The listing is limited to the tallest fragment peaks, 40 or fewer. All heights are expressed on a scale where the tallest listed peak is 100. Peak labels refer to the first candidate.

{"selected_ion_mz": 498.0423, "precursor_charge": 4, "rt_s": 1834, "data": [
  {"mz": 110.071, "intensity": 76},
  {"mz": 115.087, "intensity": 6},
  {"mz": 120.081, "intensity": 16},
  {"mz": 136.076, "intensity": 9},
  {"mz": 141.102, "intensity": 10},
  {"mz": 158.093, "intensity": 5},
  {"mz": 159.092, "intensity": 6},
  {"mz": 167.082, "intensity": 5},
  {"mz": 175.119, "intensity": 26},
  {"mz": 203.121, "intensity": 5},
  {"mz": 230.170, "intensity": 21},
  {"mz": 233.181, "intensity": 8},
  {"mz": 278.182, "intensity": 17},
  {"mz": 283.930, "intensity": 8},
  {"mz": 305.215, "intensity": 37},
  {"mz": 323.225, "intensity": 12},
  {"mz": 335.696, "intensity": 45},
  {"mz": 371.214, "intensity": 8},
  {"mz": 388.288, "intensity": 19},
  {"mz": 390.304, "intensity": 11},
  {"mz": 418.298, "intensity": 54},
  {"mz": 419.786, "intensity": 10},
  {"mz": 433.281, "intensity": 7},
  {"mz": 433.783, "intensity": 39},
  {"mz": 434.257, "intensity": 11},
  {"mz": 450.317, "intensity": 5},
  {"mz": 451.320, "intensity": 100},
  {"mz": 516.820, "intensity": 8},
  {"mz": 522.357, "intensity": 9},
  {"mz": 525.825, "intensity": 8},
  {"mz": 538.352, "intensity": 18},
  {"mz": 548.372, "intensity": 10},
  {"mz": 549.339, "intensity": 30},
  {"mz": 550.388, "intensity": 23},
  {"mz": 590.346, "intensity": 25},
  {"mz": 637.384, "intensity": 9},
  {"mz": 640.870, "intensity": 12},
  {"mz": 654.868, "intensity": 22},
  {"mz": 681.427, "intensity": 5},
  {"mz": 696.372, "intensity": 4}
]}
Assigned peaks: 305.22 is tag ion, 433.78 is b2(2+), 434.26 is b1, 451.32 is y1, 516.82 is b4-18(2+), 525.83 is b4(2+), 550.39 is y2, 590.35 is b5(2+), 654.87 is b6(2+), 681.43 is y3
Candidate: [+304.2071]-EK[+304.2071]PSEEMVK[+304.2071]
Confidence: 0.99
Modifications: a TMTpro tag on the N-terminus, a TMTpro tag on K2 and a TMTpro tag on K9
Chemical formula: C69[13C]21H152N14[15N]6O26S
Monoisotopic mass: 1988.1434 Da
Cleavages seen: 7 of 8
From protein: Integrator complex subunit 3 (INTS3, Q68E01)
Location: 851-859
Protein's organism: Homo sapiens
Measured neutral mass: 1988.140 Da

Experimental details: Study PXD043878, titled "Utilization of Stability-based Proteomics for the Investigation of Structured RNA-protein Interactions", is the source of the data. The sample material stems from Homo sapiens. The sample: strain: LNCaP; material: nuclear lysate. Protein digestion was performed with trypsin. MS/MS on Orbitrap Exploris 480, fragmentation by HCD.